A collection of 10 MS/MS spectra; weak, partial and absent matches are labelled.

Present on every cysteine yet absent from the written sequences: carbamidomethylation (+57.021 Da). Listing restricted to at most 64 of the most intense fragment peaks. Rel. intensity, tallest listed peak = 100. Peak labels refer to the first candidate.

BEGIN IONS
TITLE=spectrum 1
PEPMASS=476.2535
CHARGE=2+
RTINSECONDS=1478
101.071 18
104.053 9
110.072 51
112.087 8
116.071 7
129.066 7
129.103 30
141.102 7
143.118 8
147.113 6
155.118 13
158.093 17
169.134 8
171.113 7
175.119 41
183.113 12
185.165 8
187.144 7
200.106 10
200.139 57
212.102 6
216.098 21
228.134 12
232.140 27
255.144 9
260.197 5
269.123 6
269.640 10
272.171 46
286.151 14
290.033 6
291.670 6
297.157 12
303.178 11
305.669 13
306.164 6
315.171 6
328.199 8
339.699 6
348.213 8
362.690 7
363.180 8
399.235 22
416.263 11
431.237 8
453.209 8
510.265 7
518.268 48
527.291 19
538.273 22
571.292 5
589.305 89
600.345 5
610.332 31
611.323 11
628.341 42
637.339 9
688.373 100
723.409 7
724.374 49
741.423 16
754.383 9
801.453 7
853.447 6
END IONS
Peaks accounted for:
110.072,imm H
112.087,imm R-NH3
158.093,y1-NH3
175.119,y1
200.139,a2
228.134,b2
255.144,y2-NH3
269.640,y4²⁺
272.171,y2
297.157,b3-H2O
362.690,y6²⁺
453.209,int. SVHE
538.273,y4
637.339,y5
724.374,y6
Peptide call: NISVHEPR (near certain)
Molecular formula: C40H66N14O13 | Monoisotopic mass: 950.4934 Da | Explained intensity: 32%

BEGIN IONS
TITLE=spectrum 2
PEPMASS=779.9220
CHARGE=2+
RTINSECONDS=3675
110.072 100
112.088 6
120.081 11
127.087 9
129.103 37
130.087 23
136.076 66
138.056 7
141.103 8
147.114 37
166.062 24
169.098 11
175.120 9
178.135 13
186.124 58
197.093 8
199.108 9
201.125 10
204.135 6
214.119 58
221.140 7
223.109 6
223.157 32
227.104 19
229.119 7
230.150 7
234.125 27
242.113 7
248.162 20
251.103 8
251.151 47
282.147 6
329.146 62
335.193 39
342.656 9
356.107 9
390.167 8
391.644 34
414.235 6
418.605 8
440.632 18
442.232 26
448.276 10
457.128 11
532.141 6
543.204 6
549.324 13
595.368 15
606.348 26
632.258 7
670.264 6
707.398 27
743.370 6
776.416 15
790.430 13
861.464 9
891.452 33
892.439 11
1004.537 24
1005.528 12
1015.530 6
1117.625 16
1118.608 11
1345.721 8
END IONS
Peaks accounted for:
129.103,y1-H2O
130.087,y1-NH3
147.114,y1
186.124,a2
197.093,b2-NH3
214.119,b2
329.146,b3
414.235,a4
442.232,b4
776.416,y7
891.452,y8
1004.537,y9
1117.625,y10
1345.721,y12
Peptide call: NVDIILN(deam)AQTTEVK (near certain)
Molecular formula: C67H115N17O25 | Monoisotopic mass: 1557.8250 Da | Explained intensity: 34%

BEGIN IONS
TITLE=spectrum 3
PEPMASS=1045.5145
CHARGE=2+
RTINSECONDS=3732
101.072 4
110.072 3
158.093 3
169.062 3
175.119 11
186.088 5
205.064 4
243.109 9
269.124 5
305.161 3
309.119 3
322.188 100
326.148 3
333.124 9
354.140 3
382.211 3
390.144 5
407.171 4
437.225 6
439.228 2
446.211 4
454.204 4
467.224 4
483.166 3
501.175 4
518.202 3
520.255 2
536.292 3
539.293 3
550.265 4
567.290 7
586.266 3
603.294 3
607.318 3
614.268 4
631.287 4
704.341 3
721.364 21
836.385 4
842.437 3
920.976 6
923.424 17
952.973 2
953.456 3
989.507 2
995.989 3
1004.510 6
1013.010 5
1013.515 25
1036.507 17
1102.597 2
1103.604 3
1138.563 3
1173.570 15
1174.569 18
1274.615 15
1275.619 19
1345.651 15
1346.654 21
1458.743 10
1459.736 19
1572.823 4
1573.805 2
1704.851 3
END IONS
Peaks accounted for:
101.072,imm Q
110.072,imm H
158.093,a2
169.062,b2-NH3
175.119,y1
186.088,b2
205.064,int. GM(ox)
243.109,b3
305.161,y2-NH3
322.188,y2
326.148,b4-CH4SO
333.124,int. QGM(ox)
390.144,b4
439.228,int. THLS
454.204,b5-CH4SO
501.175,b5-NH3
518.202,b5
567.290,b6-CH4SO
603.294,a6
607.318,y5
631.287,b6
704.341,y6-NH3
721.364,y6
836.385,y7
923.424,y8
1013.010,precursor-CH4SO²⁺
1013.515,precursor-CH4SO²⁺ 13C
1036.507,y9
1102.597,b11-CH4SO
1103.604,b11-CH4SO 13C
1173.570,y10
1174.569,y10 13C
1274.615,y11
1275.619,y11 13C
1345.651,y12
1346.654,y12 13C
1458.743,y13
1459.736,y13 13C
Peptide call: GQGM(ox)QILATHLSDNAVDFR picked at isotope +1 (near certain)
Molecular formula: C88H141N27O30S | Monoisotopic mass: 2088.0058 Da | Explained intensity: 82%

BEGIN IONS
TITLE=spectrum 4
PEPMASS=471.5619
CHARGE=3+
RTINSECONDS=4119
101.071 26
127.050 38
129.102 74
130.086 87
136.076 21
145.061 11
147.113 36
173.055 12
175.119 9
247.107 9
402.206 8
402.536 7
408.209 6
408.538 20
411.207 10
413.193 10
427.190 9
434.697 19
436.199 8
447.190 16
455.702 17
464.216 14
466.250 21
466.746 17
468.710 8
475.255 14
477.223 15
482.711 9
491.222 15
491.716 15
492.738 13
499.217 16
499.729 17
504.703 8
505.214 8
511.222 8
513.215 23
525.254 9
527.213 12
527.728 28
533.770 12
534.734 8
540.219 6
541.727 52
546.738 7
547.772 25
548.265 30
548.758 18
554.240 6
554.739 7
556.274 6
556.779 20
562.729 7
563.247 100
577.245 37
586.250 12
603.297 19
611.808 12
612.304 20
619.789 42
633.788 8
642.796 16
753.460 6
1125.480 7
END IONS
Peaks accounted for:
101.071,imm Q
129.102,y1-H2O
130.086,y1-NH3
136.076,imm Y
145.061,a2
147.113,y1
173.055,b2
466.250,y9-H2O²⁺
466.746,y9-NH3²⁺
475.255,y9²⁺
547.772,y10-H2O²⁺
548.265,y10-NH3²⁺
556.779,y10²⁺
611.808,y11-H2O²⁺
612.304,y11-NH3²⁺
Peptide call: GDQYPIALEGALK and a calcium ion in place of two protons (+37.947 Da), position not fixed by the fragments (long shot)

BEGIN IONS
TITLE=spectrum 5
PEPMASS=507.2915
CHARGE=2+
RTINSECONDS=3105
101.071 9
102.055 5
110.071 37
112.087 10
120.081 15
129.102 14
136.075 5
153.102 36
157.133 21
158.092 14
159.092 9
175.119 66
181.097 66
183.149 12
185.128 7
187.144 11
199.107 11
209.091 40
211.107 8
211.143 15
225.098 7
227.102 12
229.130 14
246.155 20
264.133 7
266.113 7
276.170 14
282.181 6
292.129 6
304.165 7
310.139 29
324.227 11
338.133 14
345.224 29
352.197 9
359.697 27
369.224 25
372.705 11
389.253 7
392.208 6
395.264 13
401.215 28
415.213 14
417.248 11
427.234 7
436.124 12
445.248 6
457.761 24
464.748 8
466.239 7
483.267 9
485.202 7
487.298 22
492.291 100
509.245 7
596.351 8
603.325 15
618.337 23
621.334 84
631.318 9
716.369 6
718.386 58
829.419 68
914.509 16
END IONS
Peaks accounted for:
102.055,imm E
112.087,imm R-NH3
120.081,imm F
153.102,int. T(-h2o)P-CO
158.092,y1-NH3
175.119,y1
181.097,int. T(-h2o)P
199.107,int. PE-CO
209.091,int. PE-H2O
227.102,int. PE
229.130,y2-NH3
246.155,y2
292.129,int. T(-h2o)PE-H2O
310.139,int. T(-h2o)PE
345.224,y3
359.697,y6²⁺
392.208,y7-H2O²⁺
401.215,y7²⁺
457.761,y8²⁺
492.291,y4
603.325,y5-H2O
621.334,y5
718.386,y6
914.509,y8
Peptide call: VLT(-h2o)PEFVAR (very likely)
Molecular formula: C48H76N12O12 | Monoisotopic mass: 1012.5706 Da | Explained intensity: 59%

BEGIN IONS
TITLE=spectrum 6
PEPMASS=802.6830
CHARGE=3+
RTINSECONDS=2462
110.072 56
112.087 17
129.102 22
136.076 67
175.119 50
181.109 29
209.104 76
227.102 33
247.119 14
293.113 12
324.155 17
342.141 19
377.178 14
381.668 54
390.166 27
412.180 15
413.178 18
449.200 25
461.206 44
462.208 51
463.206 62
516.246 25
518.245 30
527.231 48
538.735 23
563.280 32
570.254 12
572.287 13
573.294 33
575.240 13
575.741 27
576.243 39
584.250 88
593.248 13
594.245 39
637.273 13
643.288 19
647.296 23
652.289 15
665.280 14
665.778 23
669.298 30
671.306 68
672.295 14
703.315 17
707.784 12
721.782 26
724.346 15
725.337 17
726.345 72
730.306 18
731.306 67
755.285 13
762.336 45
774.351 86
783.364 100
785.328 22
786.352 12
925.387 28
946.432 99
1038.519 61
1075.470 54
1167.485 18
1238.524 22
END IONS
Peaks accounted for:
110.072,imm H
112.087,imm R-NH3
136.076,imm Y
175.119,y1
293.113,int. YE
324.155,b5²⁺
377.178,y3
381.668,b6²⁺
463.206,b7²⁺
527.231,b8²⁺
563.280,y5
575.240,b9-H2O²⁺
575.741,b9-NH3²⁺
576.243,b9-NH3²⁺ 13C
584.250,b9²⁺
647.296,b5
665.778,b10²⁺
721.782,b11-NH3²⁺
726.345,y6
730.306,b11²⁺
762.336,b6
783.364,y7
925.387,b7
946.432,y8
1075.470,y9
1167.485,b9
1238.524,y10
Peptide call: RHTHDDYQNYEYGYSVSDR picked at isotope +1 (near certain)
Molecular formula: C103H141N31O37 | Monoisotopic mass: 2404.0105 Da | Explained intensity: 52%

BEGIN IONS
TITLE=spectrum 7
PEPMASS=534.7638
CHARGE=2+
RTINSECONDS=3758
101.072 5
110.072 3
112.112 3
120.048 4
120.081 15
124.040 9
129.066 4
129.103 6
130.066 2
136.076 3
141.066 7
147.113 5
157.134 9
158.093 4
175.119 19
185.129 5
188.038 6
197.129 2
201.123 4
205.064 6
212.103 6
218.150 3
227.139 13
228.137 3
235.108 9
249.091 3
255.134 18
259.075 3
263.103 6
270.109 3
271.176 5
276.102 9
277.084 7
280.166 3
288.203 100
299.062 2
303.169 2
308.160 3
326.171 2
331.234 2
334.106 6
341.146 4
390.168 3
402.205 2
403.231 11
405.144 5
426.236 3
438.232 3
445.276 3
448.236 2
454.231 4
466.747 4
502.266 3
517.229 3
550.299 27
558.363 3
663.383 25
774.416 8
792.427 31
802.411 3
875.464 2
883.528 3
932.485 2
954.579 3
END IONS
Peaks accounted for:
101.072,a2
120.081,imm F
129.066,b2
158.093,y1-NH3
175.119,y1
205.064,int. GM(ox)
212.103,b3-CH4SO
235.108,int. FD-CO
249.091,int. M(ox)E-CO
259.075,int. M(ox)E-H2O
263.103,int. FD
271.176,y2-NH3
276.102,b3
277.084,int. M(ox)E
288.203,y2
334.106,int. GM(ox)E
341.146,b4-CH4SO
390.168,int. M(ox)EL
403.231,y3
405.144,b4
454.231,b5-CH4SO
502.266,precursor-CH4SO²⁺
550.299,y4
663.383,y5
774.416,y6-H2O
792.427,y6
875.464,y7-CH4SO
932.485,y8-CH4SO
Peptide call: AGM(ox)ELFDLR picked at isotope +1 (near certain)
Molecular formula: C46H74N12O15S | Monoisotopic mass: 1066.5117 Da | Explained intensity: 68%

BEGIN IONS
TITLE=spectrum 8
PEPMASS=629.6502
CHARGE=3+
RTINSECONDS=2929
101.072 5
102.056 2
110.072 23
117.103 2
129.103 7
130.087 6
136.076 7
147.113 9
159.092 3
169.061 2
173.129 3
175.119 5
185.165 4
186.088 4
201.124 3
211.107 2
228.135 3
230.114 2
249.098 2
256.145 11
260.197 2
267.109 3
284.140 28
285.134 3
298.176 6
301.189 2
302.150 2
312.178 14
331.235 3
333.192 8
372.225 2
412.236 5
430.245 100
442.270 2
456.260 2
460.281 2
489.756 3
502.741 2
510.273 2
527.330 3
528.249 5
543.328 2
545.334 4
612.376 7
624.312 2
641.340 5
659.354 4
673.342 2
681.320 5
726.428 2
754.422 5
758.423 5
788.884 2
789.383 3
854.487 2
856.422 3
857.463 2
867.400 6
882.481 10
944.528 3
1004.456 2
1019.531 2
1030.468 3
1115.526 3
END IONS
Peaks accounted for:
101.072,imm Q
102.056,imm E
110.072,imm H
129.103,y1-H2O
130.087,y1-NH3
136.076,imm Y
147.113,y1
159.092,imm W
510.273,b8²⁺
528.249,b4
624.312,b5-NH3
641.340,b5
681.320,y6
726.428,a6
754.422,b6
788.884,b13²⁺
789.383,b13²⁺ 13C
854.487,a7
856.422,y14-H2O²⁺
867.400,y7
882.481,b7
1004.456,y8
1019.531,b8
Peptide call: RQNELLQHWGEQGYK picked at isotope +1 (near certain)
Molecular formula: C83H124N26O25 | Monoisotopic mass: 1884.9231 Da | Explained intensity: 31%

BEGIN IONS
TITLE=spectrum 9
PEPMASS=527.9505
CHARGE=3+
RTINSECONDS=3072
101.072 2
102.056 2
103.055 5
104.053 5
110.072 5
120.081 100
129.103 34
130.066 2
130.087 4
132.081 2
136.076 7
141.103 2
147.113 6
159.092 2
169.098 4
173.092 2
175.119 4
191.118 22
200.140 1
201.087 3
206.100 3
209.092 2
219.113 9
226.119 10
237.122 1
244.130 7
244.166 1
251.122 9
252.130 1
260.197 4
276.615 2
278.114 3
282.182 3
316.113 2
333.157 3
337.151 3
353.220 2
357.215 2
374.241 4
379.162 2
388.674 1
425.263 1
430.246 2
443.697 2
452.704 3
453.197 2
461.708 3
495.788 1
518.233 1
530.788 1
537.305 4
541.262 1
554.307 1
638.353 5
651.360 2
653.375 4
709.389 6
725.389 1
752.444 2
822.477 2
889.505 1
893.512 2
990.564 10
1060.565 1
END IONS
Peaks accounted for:
102.056,imm E
120.081,imm F
129.103,y1-H2O
130.087,y1-NH3
136.076,imm Y
141.103,int. PA-CO
147.113,y1
169.098,int. PA
173.092,int. AT
191.118,a2
201.087,int. AE
219.113,b2
244.130,int. DK
260.197,y2
278.114,int. YN
282.182,int. PAL
316.113,int. AED
353.220,int. PALA
357.215,y3-NH3
374.241,y3
379.162,int. TYN
495.788,y9²⁺
537.305,y4
638.353,y5
709.389,y6
822.477,y7
893.512,y8
990.564,y9
Peptide call: FAEDKPALATYNLK picked at isotope +1 (near certain)
Molecular formula: C73H113N17O22 | Monoisotopic mass: 1579.8246 Da | Explained intensity: 73%

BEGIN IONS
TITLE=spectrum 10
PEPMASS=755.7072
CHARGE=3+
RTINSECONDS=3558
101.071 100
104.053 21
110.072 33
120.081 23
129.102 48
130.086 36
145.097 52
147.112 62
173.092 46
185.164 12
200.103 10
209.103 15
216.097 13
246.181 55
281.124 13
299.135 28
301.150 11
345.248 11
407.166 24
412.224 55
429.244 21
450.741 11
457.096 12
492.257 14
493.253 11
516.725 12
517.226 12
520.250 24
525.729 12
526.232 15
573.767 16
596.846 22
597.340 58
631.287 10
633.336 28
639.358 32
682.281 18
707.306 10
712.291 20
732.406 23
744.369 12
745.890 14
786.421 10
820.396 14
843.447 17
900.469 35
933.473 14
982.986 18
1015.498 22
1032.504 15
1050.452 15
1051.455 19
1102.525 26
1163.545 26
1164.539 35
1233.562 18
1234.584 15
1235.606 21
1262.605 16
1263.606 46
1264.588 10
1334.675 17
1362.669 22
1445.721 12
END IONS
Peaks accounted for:
101.071,imm Q
104.053,imm M
110.072,imm H
120.081,imm F
129.102,y1-H2O
130.086,y1-NH3
145.097,a2
147.112,y1
173.092,b2
301.150,b3
407.166,int. PGDH
412.224,y3
450.741,y9²⁺
520.250,int. PGDHI
633.336,int. PGDHIL
639.358,y6
707.306,b7
786.421,y7
820.396,b8
843.447,y8
900.469,y9
933.473,b9
982.986,y19²⁺
1015.498,y10
1102.525,y11
1233.562,y12
1445.721,y14
Peptide call: TAQPGDHILVMSN(deam)GGFGGIHQK (near certain)
Molecular formula: C98H153N29O31S | Monoisotopic mass: 2264.1008 Da | Explained intensity: 53%

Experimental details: Cleaved with trypsin. The instrument in this experiment was Q Exactive HF; ions were fragmented by HCD.